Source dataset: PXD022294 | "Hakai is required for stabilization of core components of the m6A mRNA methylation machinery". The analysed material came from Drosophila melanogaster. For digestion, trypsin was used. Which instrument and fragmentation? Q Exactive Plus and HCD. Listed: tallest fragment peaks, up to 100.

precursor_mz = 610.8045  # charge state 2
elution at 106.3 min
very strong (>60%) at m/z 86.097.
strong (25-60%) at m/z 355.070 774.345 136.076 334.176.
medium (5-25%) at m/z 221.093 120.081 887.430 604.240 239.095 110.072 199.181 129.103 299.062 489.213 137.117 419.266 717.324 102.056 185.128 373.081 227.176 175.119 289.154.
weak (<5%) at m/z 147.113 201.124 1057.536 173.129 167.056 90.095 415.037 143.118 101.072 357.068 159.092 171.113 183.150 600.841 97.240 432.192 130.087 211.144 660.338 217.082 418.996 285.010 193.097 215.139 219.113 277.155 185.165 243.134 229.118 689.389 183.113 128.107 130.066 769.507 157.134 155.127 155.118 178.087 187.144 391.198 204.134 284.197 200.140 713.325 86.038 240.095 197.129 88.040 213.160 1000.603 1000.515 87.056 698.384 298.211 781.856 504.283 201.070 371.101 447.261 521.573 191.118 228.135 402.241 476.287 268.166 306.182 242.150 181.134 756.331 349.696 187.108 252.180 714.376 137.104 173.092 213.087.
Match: YGLIGLN[Deamidated]GC[Nethylmaleimide]GK [99%]
PTMs: deamidation on N7 and N-ethylmaleimide on C9; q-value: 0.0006; Stretches of unproven order: none
Fragment matches: [(86.097, "Imm-L/I"), (129.103, "y1-H2O"), (130.087, "y1-NH3"), (136.076, "Imm-Y"), (143.118, "internal-GL-CO"), (147.113, "y1"), (171.113, "internal-GL"), (187.108, "y2-NH3"), (193.097, "a2"), (199.181, "internal-LI-CO"), (201.124, "internal-LN[Deamidated]-CO"), (204.134, "y2"), (221.093, "b2"), (227.176, "internal-LI"), (229.118, "internal-LN[Deamidated]"), (284.197, "internal-GLI"), (306.182, "a3"), (334.176, "b3"), (419.266, "a4"), (432.192, "y3"), (447.261, "b4"), (476.287, "a5"), (489.213, "y4"), (504.283, "b5"), (604.240, "y5"), (714.376, "b7-H2O"), (717.324, "y6"), (774.345, "y7"), (887.430, "y8"), (1000.515, "y9"), (1057.536, "y10")]